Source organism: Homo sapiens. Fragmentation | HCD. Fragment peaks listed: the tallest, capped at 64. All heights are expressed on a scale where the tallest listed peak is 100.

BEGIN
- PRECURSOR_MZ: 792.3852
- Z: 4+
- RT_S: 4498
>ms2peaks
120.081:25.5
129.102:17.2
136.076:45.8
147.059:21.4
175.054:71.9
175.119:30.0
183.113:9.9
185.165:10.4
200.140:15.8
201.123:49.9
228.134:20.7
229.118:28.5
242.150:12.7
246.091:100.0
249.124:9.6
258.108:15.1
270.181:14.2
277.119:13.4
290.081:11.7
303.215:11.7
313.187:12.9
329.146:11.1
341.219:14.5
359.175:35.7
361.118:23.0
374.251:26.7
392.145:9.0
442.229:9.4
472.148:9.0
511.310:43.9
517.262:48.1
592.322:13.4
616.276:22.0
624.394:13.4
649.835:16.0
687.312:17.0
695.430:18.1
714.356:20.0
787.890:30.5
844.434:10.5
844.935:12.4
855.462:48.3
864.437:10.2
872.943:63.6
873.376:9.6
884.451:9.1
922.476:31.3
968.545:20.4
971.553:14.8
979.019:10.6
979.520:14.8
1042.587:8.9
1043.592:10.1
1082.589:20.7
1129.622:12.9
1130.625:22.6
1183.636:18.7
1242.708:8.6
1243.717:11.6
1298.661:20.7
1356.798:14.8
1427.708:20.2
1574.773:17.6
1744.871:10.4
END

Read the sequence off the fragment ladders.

Neutral precursor mass: 3165.512 Da, from m/z 792.3852 at charge 4+.

y ladder as read from the C-terminus, with water plus a proton (19.018) as the base:
y1 175.119: +156.101 = R
y2 303.215: +128.096 = K
y3 374.251: +71.036 = A
y4 511.310: +137.059 = H
y5 624.394: +113.084 = L/I
y6 695.430: +71.036 = A
y7 855.462: +160.032 = C(+57.02)
y8 968.545: +113.083 = L/I
y9 1082.589: +114.044 = N
y10 1183.636: +101.047 = T
y11 1298.661: +115.025 = D
y12 1427.708: +129.047 = E
y13 1574.773: +147.065 = F
y15 1744.871: +170.098 = possibly A + V, or G + L/I (order not shown)
Subtracting the last y ion from MH+: 1421.65 = an unresolved gap

The b-ion series, read from the N-terminus, with a start of 1.007 (one proton):
b(n) 175.054: +174.047 = a mass that would fit S + S
b(n) 246.091: +71.037 = A
b(n) 359.175: +113.084 = L/I
b(n) 616.276: +257.101 = possibly A + W, or C(+57.02) + P, or E + Q (order not shown)
b(n) 687.312: +71.036 = A

The complement of y 1744.871 lies 735.34 from b 687.312: an unresolved gap

Partial sequence: [174.047 Da]AL[257.101 Da]A[735.34 Da][170.098 Da]FEDTNLC[Carbamidomethyl]ALHAKR. Leu and Ile weigh the same, so both are written L.

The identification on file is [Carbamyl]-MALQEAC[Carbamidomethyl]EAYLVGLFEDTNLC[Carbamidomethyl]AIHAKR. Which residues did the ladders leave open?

174.047 Da is [Carbamyl]-M, whose residues add up to 174.046.
257.101 Da is QE, whose residues add up to 257.101.
735.34 Da is C[Carbamidomethyl]EAYLV, whose residues add up to 735.326.
170.098 Da is GL, whose residues add up to 170.106.
Total: 3165.505 Da calculated, 3165.512 Da from the precursor.

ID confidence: very high
Peak identities:
mz,ion
175.12,y1
303.22,y2
374.25,y3
511.31,y4
624.39,y5
695.43,y6
855.46,y7
968.55,y8
1082.59,y9
1183.64,y10
592.32,y10++
1298.66,y11
649.84,y11++
1427.71,y12
714.36,y12++
1574.77,y13
787.89,y13++
844.43,y14++
1744.87,y15
872.94,y15++
922.48,y16++
979.02,y17++
175.05,b1
246.09,b2
359.18,b3
616.28,b5
687.31,b6
864.44,y15-NH3++
147.06,a1
200.14,internal AK
228.13,internal NL
242.15,internal LQ
249.12,internal FE-CO
258.11,internal QE
270.18,internal LVG
277.12,internal FE
290.08,internal C[Carbamidomethyl]E
313.19,internal ALQ
329.15,internal QEA
361.12,internal EAC[Carbamidomethyl]
392.15,internal FED
442.23,internal ALQE
120.08,immonium F
136.08,immonium Y
844.94,y14++ isotope
979.52,y17++ isotope